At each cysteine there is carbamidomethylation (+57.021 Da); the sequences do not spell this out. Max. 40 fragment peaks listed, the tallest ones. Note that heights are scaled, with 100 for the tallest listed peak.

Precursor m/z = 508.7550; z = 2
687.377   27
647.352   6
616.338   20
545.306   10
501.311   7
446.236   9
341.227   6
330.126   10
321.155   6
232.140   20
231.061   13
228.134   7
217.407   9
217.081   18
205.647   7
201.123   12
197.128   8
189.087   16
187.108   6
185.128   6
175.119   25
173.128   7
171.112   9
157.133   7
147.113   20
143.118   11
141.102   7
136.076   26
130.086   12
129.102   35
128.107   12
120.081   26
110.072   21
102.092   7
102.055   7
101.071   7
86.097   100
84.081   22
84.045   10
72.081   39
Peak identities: 175.119 -> y1 | 232.140 -> y2 | 446.236 -> y4 | 545.306 -> y5 | 616.338 -> y6 | 687.377 -> y7 | 231.061 -> b2 | 330.126 -> b3 | 72.081 -> imm V
Candidates:
  DDVAAVVDGR	very strong
PTMs: none | Intensity explained: 27% | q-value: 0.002 | Neutral mass: 1015.495 Da

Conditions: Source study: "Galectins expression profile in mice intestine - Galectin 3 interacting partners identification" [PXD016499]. The sample is from Mus musculus. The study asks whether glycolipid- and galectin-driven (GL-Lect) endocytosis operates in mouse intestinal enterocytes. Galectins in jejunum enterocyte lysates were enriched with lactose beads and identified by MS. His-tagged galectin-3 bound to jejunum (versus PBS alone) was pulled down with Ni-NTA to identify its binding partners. Sample details: strain: C57BL/6; material: jejunum enterocytes. Cleavage enzyme: trypsin. Precursor fragmentation: HCD.